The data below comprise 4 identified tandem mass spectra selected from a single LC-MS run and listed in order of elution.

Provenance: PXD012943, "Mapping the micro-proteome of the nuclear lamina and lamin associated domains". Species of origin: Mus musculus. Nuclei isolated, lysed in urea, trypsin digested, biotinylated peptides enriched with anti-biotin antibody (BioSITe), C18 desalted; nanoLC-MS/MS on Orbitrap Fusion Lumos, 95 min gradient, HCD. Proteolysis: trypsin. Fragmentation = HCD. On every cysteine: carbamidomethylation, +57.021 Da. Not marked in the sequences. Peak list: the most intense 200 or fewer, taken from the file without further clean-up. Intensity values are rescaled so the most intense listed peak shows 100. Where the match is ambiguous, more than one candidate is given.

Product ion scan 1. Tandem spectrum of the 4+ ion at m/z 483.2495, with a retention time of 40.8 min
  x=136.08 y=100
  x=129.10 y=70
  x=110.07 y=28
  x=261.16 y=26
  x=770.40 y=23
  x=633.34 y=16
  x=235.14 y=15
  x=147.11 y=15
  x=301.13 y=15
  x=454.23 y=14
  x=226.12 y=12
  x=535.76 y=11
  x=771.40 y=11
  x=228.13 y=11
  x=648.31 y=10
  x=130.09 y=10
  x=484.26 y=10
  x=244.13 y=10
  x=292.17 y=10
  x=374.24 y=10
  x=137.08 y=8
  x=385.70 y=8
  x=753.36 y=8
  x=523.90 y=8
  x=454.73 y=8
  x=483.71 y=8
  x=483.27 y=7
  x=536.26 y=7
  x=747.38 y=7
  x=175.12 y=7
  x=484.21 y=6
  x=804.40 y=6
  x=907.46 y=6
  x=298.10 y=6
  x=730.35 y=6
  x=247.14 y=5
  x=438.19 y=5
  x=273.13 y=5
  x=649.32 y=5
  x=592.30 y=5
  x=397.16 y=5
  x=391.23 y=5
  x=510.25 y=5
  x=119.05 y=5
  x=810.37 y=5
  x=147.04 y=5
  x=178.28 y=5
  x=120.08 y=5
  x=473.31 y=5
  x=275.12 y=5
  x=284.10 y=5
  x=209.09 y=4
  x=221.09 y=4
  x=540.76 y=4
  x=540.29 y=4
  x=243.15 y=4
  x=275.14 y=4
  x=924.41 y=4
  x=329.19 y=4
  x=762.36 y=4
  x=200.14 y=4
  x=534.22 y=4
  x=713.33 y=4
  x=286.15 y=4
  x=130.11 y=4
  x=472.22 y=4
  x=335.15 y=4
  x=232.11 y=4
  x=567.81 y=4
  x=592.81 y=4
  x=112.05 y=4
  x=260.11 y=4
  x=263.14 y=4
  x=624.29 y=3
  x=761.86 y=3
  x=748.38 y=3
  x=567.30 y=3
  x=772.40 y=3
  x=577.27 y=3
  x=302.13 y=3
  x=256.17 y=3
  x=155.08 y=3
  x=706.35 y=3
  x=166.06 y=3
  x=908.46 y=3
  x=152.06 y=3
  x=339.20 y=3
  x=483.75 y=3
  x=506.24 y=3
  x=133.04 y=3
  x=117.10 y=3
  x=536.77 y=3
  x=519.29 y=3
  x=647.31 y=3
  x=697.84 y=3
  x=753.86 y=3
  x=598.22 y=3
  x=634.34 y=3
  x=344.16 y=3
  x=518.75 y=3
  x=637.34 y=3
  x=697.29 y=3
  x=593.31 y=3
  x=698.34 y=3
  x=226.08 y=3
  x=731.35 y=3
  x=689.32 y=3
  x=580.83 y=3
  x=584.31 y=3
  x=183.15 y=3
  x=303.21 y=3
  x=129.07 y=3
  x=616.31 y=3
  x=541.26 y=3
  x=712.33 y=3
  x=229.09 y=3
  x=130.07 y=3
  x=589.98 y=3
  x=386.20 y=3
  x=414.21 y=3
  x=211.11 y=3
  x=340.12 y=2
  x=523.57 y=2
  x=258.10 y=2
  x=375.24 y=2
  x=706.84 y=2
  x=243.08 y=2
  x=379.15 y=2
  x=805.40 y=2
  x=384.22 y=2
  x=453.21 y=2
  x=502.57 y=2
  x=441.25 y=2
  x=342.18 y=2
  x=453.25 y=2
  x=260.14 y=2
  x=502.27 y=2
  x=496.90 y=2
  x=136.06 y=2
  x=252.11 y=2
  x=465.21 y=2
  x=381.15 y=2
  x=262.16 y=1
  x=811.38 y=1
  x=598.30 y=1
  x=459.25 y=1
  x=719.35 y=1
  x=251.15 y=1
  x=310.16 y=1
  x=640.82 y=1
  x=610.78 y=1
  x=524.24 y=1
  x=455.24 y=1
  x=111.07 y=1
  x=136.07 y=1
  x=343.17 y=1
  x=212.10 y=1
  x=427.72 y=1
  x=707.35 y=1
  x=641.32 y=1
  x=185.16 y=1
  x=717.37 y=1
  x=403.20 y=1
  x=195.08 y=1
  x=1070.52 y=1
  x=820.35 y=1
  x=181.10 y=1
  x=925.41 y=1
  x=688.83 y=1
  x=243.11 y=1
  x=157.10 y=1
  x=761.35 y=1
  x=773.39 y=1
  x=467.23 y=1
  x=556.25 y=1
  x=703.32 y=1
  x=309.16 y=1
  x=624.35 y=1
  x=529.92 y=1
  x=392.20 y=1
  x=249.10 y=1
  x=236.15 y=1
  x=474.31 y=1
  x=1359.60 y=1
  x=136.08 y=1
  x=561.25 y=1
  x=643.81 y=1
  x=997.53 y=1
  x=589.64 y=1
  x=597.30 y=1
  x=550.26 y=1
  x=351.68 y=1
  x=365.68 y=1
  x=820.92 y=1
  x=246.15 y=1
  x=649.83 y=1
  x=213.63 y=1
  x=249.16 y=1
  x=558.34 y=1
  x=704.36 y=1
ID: YKVQNNLYHHCVINK
Conf.: very high
From protein: Nuclear pore complex protein Nup160 (Nup160, Q9Z0W3)
Species: Mus musculus
Ion assignments: immonium H at 110.07 | immonium H+i at 111.07 | y1-H2O at 129.10 | y1-NH3 at 130.09 | y1-H2O+i at 130.11 | immonium C(cam) at 133.04 | immonium Y at 136.08 | immonium Y+i at 137.08 | y1 at 147.11 | internal VQ-CO at 200.14 | internal VQ at 228.13 | internal NN at 229.09 | internal CV-CO at 232.11 | internal QN at 243.11 | y2-H2O at 243.15 | y2-NH3 at 244.13 | internal CV at 260.11 | y2 at 261.16 | y2+i at 262.16 | internal YH-CO at 273.13 | internal HH at 275.12 | b2-NH3 at 275.14 | b2 at 292.17 | internal HC at 298.10 | internal YH at 301.13 | internal YH+i at 302.13 | internal VQN at 342.18 | b6-NH3^2 at 365.68 | y3 at 374.24 | y3+i at 375.24 | y6^2 at 385.70 | y6^2+i at 386.20 | b3 at 391.23 | internal HCV at 397.16 | internal LYH at 414.21 | internal YHH at 438.19 | y7^2 at 454.23 | y7^2+i at 454.73 | y7^2+2i at 455.24 | y4 at 473.31 | y4+i at 474.31 | b4-NH3 at 502.27 | internal HCVI at 510.25 | b4 at 519.29 | internal HHCV at 534.22 | y8^2 at 535.76 | y8^2+i at 536.26 | y8^2+2i at 536.77 | y14^3 at 589.64 | y9^2 at 592.30 | y9^2+i at 592.81 | y9^2+2i at 593.31 | internal YHHC at 598.22 | b5-NH3 at 616.31 | b5 at 633.34 | b5+i at 634.34 | b10-NH3^2 at 640.82 | b10-NH3^2+i at 641.32 | b10^2 at 649.32 | b10^2+i at 649.83 | y11-NH3^2 at 697.84 | y11-NH3^2+i at 698.34 | y11^2 at 706.35 | b6-NH3 at 730.35 | b6-NH3+i at 731.35 | b6 at 747.38 | y12-NH3^2 at 761.86 | y12-NH3^2+i at 762.36 | y6 at 770.40 | y6+i at 771.40 | y6+2i at 772.40 | y6+3i at 773.39 | y7 at 907.46 | y7+i at 908.46 | y8 at 1070.52

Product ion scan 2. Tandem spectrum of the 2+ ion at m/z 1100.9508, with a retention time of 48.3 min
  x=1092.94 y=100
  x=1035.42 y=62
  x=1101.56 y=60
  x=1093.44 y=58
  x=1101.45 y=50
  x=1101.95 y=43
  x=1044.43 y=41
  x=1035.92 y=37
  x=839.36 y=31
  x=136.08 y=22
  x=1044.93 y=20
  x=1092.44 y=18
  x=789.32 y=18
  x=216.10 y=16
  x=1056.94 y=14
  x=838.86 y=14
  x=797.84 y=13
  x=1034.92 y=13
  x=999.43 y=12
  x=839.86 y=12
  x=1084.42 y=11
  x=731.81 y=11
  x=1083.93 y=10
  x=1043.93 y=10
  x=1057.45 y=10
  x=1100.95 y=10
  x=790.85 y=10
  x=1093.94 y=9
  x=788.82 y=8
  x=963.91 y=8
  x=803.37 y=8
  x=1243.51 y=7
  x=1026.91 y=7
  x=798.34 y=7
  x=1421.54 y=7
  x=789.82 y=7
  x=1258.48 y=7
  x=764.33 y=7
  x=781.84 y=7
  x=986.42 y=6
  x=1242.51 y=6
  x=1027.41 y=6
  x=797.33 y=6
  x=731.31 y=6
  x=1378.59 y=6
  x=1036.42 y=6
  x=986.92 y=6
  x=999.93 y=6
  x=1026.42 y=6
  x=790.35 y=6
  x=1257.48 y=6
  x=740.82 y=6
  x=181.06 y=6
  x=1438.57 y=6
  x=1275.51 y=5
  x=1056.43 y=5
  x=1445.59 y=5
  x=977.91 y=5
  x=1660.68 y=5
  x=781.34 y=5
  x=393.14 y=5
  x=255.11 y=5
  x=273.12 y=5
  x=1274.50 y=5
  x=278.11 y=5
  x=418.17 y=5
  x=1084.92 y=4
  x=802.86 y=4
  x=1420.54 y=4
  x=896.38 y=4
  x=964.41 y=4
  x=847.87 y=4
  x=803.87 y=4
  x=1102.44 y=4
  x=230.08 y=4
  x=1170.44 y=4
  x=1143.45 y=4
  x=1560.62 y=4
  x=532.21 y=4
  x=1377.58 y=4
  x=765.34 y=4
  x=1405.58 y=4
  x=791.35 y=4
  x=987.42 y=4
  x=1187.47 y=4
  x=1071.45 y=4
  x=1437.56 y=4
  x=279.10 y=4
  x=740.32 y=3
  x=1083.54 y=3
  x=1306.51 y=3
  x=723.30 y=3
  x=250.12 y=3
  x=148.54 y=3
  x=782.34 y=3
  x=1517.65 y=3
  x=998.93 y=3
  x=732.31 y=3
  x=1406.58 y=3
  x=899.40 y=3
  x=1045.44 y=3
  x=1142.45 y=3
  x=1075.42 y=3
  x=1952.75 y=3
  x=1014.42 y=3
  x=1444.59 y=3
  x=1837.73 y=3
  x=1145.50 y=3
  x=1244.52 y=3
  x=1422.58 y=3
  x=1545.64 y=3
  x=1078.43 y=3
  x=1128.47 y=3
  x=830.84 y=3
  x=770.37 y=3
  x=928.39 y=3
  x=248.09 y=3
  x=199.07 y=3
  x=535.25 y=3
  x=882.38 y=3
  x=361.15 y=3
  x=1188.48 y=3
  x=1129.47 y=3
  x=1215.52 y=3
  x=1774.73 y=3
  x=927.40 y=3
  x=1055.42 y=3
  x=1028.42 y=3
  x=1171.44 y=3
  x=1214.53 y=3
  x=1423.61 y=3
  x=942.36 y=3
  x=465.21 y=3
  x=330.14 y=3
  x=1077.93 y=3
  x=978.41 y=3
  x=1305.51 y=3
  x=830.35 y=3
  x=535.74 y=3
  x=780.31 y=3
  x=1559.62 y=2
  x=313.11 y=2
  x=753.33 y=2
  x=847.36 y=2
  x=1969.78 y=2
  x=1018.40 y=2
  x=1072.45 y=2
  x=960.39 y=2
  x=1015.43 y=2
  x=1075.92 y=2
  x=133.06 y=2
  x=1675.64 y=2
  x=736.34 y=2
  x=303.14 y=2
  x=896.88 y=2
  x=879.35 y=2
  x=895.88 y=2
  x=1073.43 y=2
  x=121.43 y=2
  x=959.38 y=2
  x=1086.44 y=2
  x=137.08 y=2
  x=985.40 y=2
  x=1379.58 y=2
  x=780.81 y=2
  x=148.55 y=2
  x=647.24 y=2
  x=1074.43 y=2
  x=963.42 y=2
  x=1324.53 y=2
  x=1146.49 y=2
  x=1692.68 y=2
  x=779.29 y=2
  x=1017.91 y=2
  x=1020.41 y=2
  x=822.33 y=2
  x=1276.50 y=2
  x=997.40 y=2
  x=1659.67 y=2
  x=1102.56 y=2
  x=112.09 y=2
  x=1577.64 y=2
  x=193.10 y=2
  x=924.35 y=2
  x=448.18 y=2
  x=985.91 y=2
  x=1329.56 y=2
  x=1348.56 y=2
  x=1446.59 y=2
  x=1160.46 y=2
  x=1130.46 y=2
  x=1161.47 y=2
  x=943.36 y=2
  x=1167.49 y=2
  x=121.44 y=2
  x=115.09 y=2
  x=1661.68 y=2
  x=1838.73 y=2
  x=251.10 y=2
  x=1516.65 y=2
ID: SQGGYDRYSGGNYRDNYDN
Conf.: very high
From protein: RNA-binding protein 3 (Rbm3, O89086)
Species: Mus musculus
Ion assignments: immonium R-NH3 at 112.09 | y1 at 133.06 | immonium Y at 136.08 | immonium Y+i at 137.08 | b2-NH3 at 199.07 | b2 at 216.10 | y2-H2O at 230.08 | y2 at 248.09 | b3-H2O at 255.11 | b3 at 273.12 | internal GGY at 278.11 | b4-NH3 at 313.11 | b4 at 330.14 | y3-H2O at 393.14 | a7 at 736.34 | b7 at 764.33 | b7+i at 765.34 | y6-NH3 at 779.29 | b14^2 at 781.34 | b14^2+i at 781.84 | b14^2+2i at 782.34 | y13-NH3^2 at 788.82 | y13^2 at 797.33 | b15^2 at 838.86 | b16^2 at 895.88 | b16^2+i at 896.38 | b16^2+2i at 896.88 | a8 at 899.40 | b8 at 927.40 | y7-NH3 at 942.36 | y7-NH3+i at 943.36 | y7 at 959.38 | y7+i at 960.39 | b9-NH3 at 997.40 | b9 at 1014.42 | b9+i at 1015.43 | b18-NH3^2 at 1026.42 | b18-NH3^2+i at 1026.91 | b18-NH3^2+2i at 1027.41 | b18^2 at 1034.92 | y8-H2O at 1055.42 | b10 at 1071.45 | b10+i at 1072.45 | y8 at 1073.43 | y8+i at 1074.43 | parent-NH3^2 at 1092.44 | parent^2 at 1100.95 | b11 at 1128.47 | b11+i at 1129.47 | y9 at 1130.46 | y10-NH3 at 1170.44 | y10-NH3+i at 1171.44 | y10 at 1187.47 | y10+i at 1188.48 | b12 at 1242.51 | b12+i at 1243.51 | b12+2i at 1244.52 | y11-NH3 at 1257.48 | y11-NH3+i at 1258.48 | y11 at 1274.50 | y11+i at 1275.51 | y11+2i at 1276.50 | a13 at 1377.58 | a13+i at 1378.59 | a13+2i at 1379.58 | b13 at 1405.58 | b13+i at 1406.58 | y12-NH3 at 1420.54 | y12-NH3+i at 1421.54 | y12 at 1437.56 | y12+i at 1438.57 | b15-NH3 at 1659.67

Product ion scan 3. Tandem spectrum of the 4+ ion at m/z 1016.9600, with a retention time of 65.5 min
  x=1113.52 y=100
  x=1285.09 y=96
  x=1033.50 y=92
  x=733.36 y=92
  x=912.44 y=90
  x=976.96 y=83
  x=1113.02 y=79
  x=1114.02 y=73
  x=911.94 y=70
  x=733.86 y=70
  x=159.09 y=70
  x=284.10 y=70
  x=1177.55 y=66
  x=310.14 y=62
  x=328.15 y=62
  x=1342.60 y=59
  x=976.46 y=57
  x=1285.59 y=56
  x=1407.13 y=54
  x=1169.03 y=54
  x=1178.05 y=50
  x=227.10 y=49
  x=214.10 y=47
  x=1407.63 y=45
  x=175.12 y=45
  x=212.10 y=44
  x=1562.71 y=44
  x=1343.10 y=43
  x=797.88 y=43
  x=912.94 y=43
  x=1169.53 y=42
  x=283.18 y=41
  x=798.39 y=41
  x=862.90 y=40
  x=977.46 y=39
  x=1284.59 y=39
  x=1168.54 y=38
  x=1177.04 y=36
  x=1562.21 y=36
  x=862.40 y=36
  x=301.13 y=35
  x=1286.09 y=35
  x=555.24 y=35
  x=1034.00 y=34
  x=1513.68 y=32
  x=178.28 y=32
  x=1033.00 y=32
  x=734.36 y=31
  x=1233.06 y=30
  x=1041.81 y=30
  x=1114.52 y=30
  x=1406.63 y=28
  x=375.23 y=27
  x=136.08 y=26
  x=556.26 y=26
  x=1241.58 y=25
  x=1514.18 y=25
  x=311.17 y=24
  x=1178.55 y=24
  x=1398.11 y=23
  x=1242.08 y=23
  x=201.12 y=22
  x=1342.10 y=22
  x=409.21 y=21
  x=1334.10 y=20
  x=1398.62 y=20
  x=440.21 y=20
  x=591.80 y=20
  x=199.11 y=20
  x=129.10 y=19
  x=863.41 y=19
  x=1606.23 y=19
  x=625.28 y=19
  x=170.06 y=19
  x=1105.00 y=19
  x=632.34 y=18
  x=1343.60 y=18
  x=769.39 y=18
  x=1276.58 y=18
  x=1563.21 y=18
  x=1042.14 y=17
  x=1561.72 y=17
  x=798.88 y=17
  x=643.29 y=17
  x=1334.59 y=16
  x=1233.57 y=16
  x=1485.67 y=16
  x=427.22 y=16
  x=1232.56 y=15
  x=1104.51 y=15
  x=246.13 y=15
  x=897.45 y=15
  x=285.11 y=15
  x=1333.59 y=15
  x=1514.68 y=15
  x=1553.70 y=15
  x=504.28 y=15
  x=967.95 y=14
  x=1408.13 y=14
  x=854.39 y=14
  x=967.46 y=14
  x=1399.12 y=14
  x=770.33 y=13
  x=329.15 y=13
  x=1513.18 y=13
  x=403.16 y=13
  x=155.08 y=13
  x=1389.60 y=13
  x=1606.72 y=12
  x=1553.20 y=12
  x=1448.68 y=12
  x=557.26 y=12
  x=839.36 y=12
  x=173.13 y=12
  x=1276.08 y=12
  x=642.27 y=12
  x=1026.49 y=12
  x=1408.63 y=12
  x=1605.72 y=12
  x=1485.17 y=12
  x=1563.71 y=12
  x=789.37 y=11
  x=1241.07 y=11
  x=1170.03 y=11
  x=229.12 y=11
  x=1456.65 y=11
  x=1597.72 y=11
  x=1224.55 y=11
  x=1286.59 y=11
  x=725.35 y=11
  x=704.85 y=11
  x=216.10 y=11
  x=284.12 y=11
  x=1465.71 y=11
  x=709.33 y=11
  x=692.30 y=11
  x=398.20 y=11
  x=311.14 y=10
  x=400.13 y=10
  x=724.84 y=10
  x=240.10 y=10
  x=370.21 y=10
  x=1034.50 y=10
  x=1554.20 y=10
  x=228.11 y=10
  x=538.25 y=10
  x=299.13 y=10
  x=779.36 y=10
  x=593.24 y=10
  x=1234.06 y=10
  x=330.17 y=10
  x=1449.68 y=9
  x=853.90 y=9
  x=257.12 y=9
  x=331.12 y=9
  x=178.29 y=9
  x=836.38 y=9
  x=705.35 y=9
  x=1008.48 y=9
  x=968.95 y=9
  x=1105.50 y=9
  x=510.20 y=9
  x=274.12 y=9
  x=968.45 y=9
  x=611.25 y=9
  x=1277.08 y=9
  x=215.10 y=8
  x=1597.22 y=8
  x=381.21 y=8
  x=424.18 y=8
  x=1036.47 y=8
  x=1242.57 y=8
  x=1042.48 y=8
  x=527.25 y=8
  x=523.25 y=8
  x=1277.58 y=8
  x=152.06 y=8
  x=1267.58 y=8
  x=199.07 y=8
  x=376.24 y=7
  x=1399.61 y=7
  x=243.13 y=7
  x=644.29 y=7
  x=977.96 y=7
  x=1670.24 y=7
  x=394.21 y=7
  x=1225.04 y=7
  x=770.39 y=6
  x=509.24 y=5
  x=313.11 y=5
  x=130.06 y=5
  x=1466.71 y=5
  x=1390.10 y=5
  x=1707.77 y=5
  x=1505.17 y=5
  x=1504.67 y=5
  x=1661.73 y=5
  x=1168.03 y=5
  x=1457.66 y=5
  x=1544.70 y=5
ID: WNPETVESPGGVEDSQQCLEVEEGPEREQHQESLR
Conf.: very high
From protein: Nestin (Nes, Q6P5H2)
Species: Mus musculus
Ion assignments: internal PG at 155.08 | immonium W at 159.09 | internal TV-CO at 173.13 | y1 at 175.12 | internal PE-CO at 199.11 | internal TV at 201.12 | internal NP at 212.10 | internal SQ at 216.10 | internal PE at 227.10 | internal PE+i at 228.11 | internal VE at 229.12 | internal LE at 243.13 | internal CL-CO at 246.13 | internal QQ at 257.12 | internal CL at 274.12 | b2-NH3 at 284.10 | internal EGP at 284.12 | b2-NH3+i at 285.11 | internal SPGG at 299.13 | b2 at 301.13 | internal PET-H2O at 310.14 | internal PET-H2O+i at 311.14 | internal PGGV at 311.17 | internal DSQ-H2O at 313.11 | internal PET at 328.15 | internal PET+i at 329.15 | internal ETV at 330.17 | internal DSQ at 331.12 | y3 at 375.23 | y3+i at 376.24 | internal CLE at 403.16 | internal PETV at 427.22 | internal PGGVE at 440.21 | y4 at 504.28 | b4-NH3 at 510.20 | internal PGGVED at 555.24 | internal PETVE at 556.26 | internal PETVE+i at 557.26 | y9^2 at 591.80 | b5-NH3 at 611.25 | y5 at 632.34 | internal PETVES at 643.29 | internal PETVES+i at 644.29 | y11^2 at 704.85 | y11^2+i at 705.35 | b6-H2O at 709.33 | y12-NH3^2 at 724.84 | y12-NH3^2+i at 725.35 | y12^2 at 733.36 | y12^2+i at 733.86 | y12^2+2i at 734.36 | y6 at 769.39 | y6+i at 770.39 | y13-NH3^2 at 789.37 | y13^2 at 797.88 | y13^2+i at 798.39 | b7-NH3 at 839.36 | y14-NH3^2 at 853.90 | y14-NH3^2+i at 854.39 | y14^2 at 862.40 | y14^2+i at 862.90 | y14^2+2i at 863.41 | y7 at 897.45 | y15^2 at 911.94 | y15^2+i at 912.44 | y15^2+2i at 912.94 | y16-H2O^2 at 967.46 | y16^2 at 976.46 | y16^2+i at 976.96 | y16^2+2i at 977.46 | y16^2+3i at 977.96 | y8-H2O at 1008.48 | y8 at 1026.49 | y17^2 at 1033.00 | y18-NH3^2 at 1104.51 | y18-NH3^2+i at 1105.00 | y18-NH3^2+2i at 1105.50 | y18^2 at 1113.02 | y18^2+i at 1113.52 | y18^2+2i at 1114.02 | y18^2+3i at 1114.52 | y19-H2O^2 at 1168.03 | y19-NH3^2 at 1168.54 | y19-NH3^2+i at 1169.03 | y19-NH3^2+2i at 1169.53 | y19-NH3^2+3i at 1170.03 | y19^2 at 1177.04 | y19^2+i at 1177.55 | y19^2+2i at 1178.05 | y19^2+3i at 1178.55 | y20-NH3^2 at 1232.56 | y20-NH3^2+i at 1233.06 | y20-NH3^2+2i at 1233.57 | y20-NH3^2+3i at 1234.06 | y20^2 at 1241.07 | y20^2+i at 1241.58 | y20^2+2i at 1242.08 | y20^2+3i at 1242.57 | y21-NH3^2 at 1276.08 | y21-NH3^2+i at 1276.58 | y21-NH3^2+2i at 1277.08 | y21-NH3^2+3i at 1277.58 | y21^2 at 1284.59 | y21^2+i at 1285.09 | y21^2+2i at 1285.59 | y21^2+3i at 1286.09 | y22-NH3^2 at 1333.59 | y22-NH3^2+i at 1334.10 | y22-NH3^2+2i at 1334.59 | y22^2 at 1342.10 | y22^2+i at 1342.60 | y22^2+2i at 1343.10 | y22^2+3i at 1343.60 | y23-NH3^2 at 1398.11 | y23-NH3^2+i at 1398.62 | y23-NH3^2+2i at 1399.12 | y23^2 at 1406.63 | y23^2+i at 1407.13 | y23^2+2i at 1407.63 | y23^2+3i at 1408.13 | y12-NH3 at 1448.68 | y12-NH3+i at 1449.68 | y12 at 1465.71 | y12+i at 1466.71 | y26-NH3^2 at 1504.67 | y26-NH3^2+i at 1505.17 | y26^2 at 1513.18 | y26^2+i at 1513.68 | y26^2+2i at 1514.18 | y26^2+3i at 1514.68 | y27-NH3^2 at 1553.20 | y27-NH3^2+i at 1553.70 | y27-NH3^2+2i at 1554.20 | y27^2 at 1561.72 | y27^2+i at 1562.21 | y27^2+2i at 1562.71 | y27^2+3i at 1563.21

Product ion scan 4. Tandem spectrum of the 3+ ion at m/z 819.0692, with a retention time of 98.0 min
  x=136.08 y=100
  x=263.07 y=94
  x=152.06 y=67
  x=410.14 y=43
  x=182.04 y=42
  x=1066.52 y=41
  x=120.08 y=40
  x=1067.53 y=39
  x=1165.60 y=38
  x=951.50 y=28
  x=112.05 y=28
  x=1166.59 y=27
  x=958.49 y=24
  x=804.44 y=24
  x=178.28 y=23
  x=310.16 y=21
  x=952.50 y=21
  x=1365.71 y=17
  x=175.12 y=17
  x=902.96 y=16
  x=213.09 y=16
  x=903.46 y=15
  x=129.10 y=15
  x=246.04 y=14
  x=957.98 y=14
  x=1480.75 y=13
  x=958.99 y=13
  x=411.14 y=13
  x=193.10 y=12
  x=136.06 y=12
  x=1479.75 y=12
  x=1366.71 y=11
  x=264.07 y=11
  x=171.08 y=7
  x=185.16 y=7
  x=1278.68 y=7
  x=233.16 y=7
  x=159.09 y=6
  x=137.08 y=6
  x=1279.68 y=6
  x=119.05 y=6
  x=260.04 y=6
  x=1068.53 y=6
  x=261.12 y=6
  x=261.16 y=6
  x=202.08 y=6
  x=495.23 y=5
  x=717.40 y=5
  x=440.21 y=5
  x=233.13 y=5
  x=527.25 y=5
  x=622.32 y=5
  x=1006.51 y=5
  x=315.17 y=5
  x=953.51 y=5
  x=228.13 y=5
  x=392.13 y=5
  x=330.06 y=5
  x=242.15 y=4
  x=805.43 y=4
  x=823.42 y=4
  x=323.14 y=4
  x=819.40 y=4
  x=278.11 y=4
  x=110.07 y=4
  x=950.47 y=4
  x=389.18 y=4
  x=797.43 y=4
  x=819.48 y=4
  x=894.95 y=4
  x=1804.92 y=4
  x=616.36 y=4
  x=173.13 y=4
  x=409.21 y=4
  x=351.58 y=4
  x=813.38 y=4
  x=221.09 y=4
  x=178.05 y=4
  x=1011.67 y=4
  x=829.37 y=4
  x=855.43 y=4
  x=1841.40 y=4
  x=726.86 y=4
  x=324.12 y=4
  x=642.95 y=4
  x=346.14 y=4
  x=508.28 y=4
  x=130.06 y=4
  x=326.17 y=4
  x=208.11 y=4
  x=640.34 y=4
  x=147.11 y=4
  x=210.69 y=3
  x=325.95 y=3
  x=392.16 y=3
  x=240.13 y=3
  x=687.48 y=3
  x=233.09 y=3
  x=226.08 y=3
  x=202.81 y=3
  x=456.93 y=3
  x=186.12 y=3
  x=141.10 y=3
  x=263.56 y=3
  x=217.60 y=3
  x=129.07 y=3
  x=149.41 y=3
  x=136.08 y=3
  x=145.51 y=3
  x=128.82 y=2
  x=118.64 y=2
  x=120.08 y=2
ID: DM[+15.9949]FLQPDLNSLVDFSTANQKR
Conf.: very high
From protein: Myb-binding protein 1A (Mybbp1a, Q7TPV4)
Species: Mus musculus
Ion assignments: immonium F at 120.08 | y1 at 175.12 | internal NS at 202.08 | internal PD at 213.09 | internal LN at 228.13 | internal FL-CO at 233.16 | internal LQ at 242.15 | internal FL at 261.16 | b2 at 263.07 | b2+i at 264.07 | internal LNS at 315.17 | internal PDL at 326.17 | b3-CH4SO at 346.14 | b3-H2O at 392.13 | b3 at 410.14 | b3+i at 411.14 | internal PDLN at 440.21 | internal PDLNS at 527.25 | y5 at 616.36 | y6 at 717.40 | y7 at 804.44 | y16^2 at 902.96 | y16^2+i at 903.46 | y8 at 951.50 | y8+i at 952.50 | y8+2i at 953.51 | y17-H2O^2 at 957.98 | y17-NH3^2 at 958.49 | y17-NH3^2+i at 958.99 | y9 at 1066.52 | y9+i at 1067.53 | y9+2i at 1068.53 | y10 at 1165.60 | y10+i at 1166.59 | y11 at 1278.68 | y11+i at 1279.68 | y12 at 1365.71 | y12+i at 1366.71 | y13 at 1479.75 | y13+i at 1480.75 | y16 at 1804.92